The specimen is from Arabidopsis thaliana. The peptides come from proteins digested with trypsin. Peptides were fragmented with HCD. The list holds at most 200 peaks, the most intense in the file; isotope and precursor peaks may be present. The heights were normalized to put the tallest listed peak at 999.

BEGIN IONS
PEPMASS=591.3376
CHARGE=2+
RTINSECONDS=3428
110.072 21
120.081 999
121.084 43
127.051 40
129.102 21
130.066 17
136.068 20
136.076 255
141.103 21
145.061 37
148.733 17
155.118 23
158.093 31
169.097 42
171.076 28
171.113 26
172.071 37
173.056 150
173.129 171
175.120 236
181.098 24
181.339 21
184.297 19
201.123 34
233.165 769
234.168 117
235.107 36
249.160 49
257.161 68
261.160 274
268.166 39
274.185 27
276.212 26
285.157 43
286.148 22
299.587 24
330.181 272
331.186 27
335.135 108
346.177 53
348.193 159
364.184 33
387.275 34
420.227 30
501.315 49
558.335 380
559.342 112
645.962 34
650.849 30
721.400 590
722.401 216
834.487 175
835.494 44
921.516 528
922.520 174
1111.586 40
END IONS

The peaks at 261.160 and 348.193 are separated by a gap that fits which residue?
The two peaks differ by 87.033; this matches serine (S), residue mass 87.032.

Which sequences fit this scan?
LFSLYGNIVR (confident, 99%)

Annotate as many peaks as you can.
immonium F = 120.081, a2 = 233.165, y6 = 721.400, y8 = 921.516, y5 = 558.335, b2 = 261.160, b3-H2O = 330.181, immonium Y = 136.076, y1 = 175.120, y6 iso1 = 722.401, y7 = 834.487, y8 iso1 = 922.520, internal SL-CO = 173.129, b3 = 348.193, a2 iso1 = 234.168, y5 iso1 = 559.342, internal YGN = 335.135, y2-NH3 = 257.161, internal SLY-H2O = 346.177, y4 = 501.315, y7 iso1 = 835.494, immonium F iso1 = 121.084, internal GNI = 285.157, internal GN = 172.071, internal FS = 235.107, internal SL = 201.123, y3 = 387.275, internal SLY = 364.184, y1-NH3 = 158.093, y2 = 274.185, b3-H2O iso1 = 331.186

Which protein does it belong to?
Polypyrimidine tract-binding protein homolog 3 (At1g43190, Q6ICX4), residues 265 to 274; the same sequence is also encoded elsewhere (other genes: 4).

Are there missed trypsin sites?
None.

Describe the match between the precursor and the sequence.
Theoretical m/z 591.3375; mass error +0.2 ppm.